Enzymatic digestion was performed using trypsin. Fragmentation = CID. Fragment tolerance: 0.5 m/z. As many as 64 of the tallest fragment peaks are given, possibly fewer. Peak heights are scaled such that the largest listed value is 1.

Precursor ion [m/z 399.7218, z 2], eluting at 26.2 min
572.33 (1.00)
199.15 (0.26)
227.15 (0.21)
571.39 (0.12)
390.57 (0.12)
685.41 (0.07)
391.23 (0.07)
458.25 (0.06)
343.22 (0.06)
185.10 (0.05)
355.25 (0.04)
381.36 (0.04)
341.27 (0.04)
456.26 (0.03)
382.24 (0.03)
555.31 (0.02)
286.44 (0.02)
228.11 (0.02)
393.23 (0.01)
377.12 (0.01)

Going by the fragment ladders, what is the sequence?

A precursor at m/z 399.7218 with charge 2+ means a neutral mass of 797.429 Da.

y series, reading in from the C-terminus, initial value water plus a proton (19.018):
y 185.10: +166.08 = a gap that this step does not resolve
y 343.22: +158.12 = a gap that may be A + S, or G + T (this step gives no order)
y 458.25: +115.03 = D
y 572.33: +114.08 = N
y 685.41: +113.08 = L/I
From the last y ion to the whole peptide (MH+): 113.03 = L/I

b series, read from the N-terminus, starting from a proton (1.007):
b2 227.15: +226.14 = a gap that may be E + P, or L/I + L/I (this step gives no order)
b3 341.27: +114.12 = N
b4 456.26: +114.99 = D
From the end of the b ladder to the whole peptide (MH+, less water): 324.17 = a gap that this step does not resolve

What the steps support is LLND{158.12}{166.08}; they leave the rest open. L is written for L/I.

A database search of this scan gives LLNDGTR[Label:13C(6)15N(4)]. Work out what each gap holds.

158.12 Da is GT, whose residues add up to 158.069.
166.08 Da is R[Label:13C(6)15N(4)], whose residues add up to 166.109.
Its calculated mass is 797.427 Da, and the precursor gives 797.429.

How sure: 0.99
Peak annotations: 572.33 y5 | 199.15 a2 | 227.15 b2 | 390.57 parent-H2O^2 | 685.41 y6 | 458.25 y4 | 343.22 y3 | 185.10 y1 | 341.27 b3 | 456.26 b4 | 555.31 y5-NH3